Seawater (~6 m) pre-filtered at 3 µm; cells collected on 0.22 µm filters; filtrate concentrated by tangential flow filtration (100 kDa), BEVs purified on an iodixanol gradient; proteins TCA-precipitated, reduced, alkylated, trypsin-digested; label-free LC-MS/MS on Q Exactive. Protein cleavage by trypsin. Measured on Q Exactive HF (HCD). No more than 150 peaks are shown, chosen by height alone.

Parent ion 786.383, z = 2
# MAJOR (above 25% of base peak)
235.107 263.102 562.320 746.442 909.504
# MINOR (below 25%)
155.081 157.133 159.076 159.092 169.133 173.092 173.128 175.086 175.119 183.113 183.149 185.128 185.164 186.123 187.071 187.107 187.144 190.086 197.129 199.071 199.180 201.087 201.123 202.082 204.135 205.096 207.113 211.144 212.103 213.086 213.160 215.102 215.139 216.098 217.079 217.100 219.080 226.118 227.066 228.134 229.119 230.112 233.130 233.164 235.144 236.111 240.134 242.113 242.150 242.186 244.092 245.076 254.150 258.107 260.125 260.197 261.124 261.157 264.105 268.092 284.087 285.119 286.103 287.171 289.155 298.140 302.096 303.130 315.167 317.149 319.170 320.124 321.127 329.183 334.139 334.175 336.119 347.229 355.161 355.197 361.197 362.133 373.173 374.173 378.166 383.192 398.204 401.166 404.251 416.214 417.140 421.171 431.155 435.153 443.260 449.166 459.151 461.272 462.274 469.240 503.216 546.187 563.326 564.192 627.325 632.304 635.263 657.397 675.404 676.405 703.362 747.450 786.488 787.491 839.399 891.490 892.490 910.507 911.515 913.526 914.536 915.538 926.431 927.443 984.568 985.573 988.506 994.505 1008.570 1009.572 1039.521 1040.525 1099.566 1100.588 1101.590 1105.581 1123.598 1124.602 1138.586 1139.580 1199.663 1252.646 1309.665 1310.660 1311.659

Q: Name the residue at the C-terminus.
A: K (lysine).

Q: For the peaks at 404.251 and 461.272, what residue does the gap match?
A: The spacing comes out at 57.021. That corresponds to glycine (G), residue mass 57.021.

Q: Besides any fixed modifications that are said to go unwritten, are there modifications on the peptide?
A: None.

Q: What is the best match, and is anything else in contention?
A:
1. DFGEDVYALTGGSLK	0.99

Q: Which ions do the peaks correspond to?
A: int. AL-CO (157.133), int. TG (159.076), int. SL-CO (173.128), int. SL-H2O (183.113), int. AL (185.128), int. GE (187.071), int. DV-CO (187.107), int. LT-CO (187.144), int. LT-H2O (197.129), int. SL (201.123), int. GGS (202.082), int. FG (205.096), int. DV (215.102), int. LT (215.139), int. TGG (216.098), int. ED-H2O (227.066), a2 (235.107), a2 isotope (236.111), y2-H2O (242.186), int. ED (245.076), y2 (260.197), b2 (263.102), b2 isotope (264.105), int. GED-H2O (284.087), int. GED (302.096), int. TGGS (303.130), int. GGSL (315.167), b3 (320.124), b3 isotope (321.127), int. LTGG (329.183), int. FGE (334.139), int. VYA (334.175), y3 (347.229), int. DVY (378.166), int. GEDV (401.166), y4 (404.251), a4 (421.171), b4-H2O (431.155), y5-H2O (443.260), b4 (449.166), y5 (461.272), y5 isotope (462.274), b5-H2O (546.187), y6 (562.320), y6 isotope (563.326), b5 (564.192), y7-H2O (657.397), y7 (675.404), y7 isotope (676.405), y8 (746.442), y8 isotope (747.450), y9-H2O (891.490), y9-H2O isotope (892.490), y9 (909.504), y9 isotope (910.507), y9 2nd isotope (911.515), y10 (1008.570), y10 isotope (1009.572), y11-H2O (1105.581), y11 (1123.598), y11 isotope (1124.602), y12 (1252.646), y13 (1309.665), y13 isotope (1310.660), y13 2nd isotope (1311.659)

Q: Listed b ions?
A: b2, b3, b4 and b5.

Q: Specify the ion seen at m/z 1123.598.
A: The peak at m/z 1123.598 is assigned to y11, which represents the last 11 residues (DVYALTGGSLK), charge 1+.

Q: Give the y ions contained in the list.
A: y2, y3, y4, y5, y6, y7, y8, y9, y10, y11, y12 and y13.

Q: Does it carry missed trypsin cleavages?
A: None were missed.